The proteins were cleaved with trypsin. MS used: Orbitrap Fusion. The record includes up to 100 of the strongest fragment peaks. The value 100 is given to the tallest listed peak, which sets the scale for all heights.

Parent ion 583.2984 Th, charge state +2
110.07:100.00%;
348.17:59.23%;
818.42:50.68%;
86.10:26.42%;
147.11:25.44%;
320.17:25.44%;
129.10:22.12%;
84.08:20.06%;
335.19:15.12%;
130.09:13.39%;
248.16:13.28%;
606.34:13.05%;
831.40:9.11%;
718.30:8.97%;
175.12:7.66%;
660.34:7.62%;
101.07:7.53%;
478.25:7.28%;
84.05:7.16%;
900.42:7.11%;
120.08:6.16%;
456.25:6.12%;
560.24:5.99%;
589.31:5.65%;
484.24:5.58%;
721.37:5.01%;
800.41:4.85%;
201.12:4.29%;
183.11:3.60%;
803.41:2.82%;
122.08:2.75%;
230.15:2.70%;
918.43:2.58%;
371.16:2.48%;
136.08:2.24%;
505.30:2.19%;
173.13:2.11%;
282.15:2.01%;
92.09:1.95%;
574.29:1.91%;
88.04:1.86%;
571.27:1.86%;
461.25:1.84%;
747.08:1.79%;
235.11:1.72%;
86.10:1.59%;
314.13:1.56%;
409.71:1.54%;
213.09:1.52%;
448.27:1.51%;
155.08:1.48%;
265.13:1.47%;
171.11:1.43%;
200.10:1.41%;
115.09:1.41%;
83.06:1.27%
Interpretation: [Gln->pyro-Glu]-QVHPDTGISTK
Probability: 99%
Mods: cyclisation to pyroglutamate on the N-terminus
Calculated monoisotopic mass: 1164.5775 Da
Share of listed intensity explained: 89%
Bonds covered: 9 of 10
Order taken from the database: Q1-V2
Fragment assignments: {"a_1": 84.05, "immonium K-NH3": 84.08, "immonium L/I": 86.10, "immonium D": 88.04, "immonium Q": 101.07, "immonium H": 110.07, "y_1-H2O": 129.10, "y_1-NH3": 130.09, "y_1": 147.11, "internal GI": 171.11, "internal IS-CO": 173.13, "a_2": 183.11, "internal IS": 201.12, "internal PD": 213.09, "y_2-H2O": 230.15, "y_2": 248.16, "internal PDT": 314.13, "a_3": 320.17, "y_3": 335.19, "b_3": 348.17, "internal PDTG": 371.16, "y_8²⁺": 409.71, "y_4": 448.27, "y_9²⁺": 478.25, "internal PDTGI": 484.24, "y_5": 505.30, "b_5": 560.24, "internal PDTGIS": 571.27, "p-H2O²⁺": 574.29, "y_6": 606.34, "b_7": 718.30, "y_7": 721.37, "y_8-H2O": 800.41, "y_8": 818.42, "b_8": 831.40, "b_9-H2O": 900.42, "b_9": 918.43}